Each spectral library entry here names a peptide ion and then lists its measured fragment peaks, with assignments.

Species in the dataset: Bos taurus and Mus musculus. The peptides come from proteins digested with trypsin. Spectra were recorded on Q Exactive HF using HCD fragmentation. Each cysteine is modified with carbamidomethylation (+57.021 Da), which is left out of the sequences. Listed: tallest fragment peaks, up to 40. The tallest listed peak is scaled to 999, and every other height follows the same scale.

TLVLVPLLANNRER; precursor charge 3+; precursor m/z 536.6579
120.081 34
143.117 47
149.045 101
167.055 185
175.119 130 y1
183.149 112 internal PL-CO
185.165 211 internal LV-CO
187.144 999 a2
197.128 42 b2-H2O
211.144 107 internal PL
213.159 316 internal LV
215.139 503 b2
223.063 49
239.094 80
281.052 81
299.022 35
299.061 786
301.810 36
314.206 143 b3
324.225 37 internal PLL
344.974 120
359.028 108
415.036 185
493.275 33 y8(2+)
503.106 33
533.290 126 y9-NH3(2+)
541.806 821 y9(2+)
541.900 46
591.343 265 y10(2+)
591.837 81
647.880 270 y11(2+)
697.418 443 y12(2+)
742.356 63 y6-NH3
759.382 51 y6
855.439 100 y7-NH3
880.495 43
926.505 63
968.535 41 y8-NH3
1065.594 119
1082.602 144 y9
Certainty: secure, 99%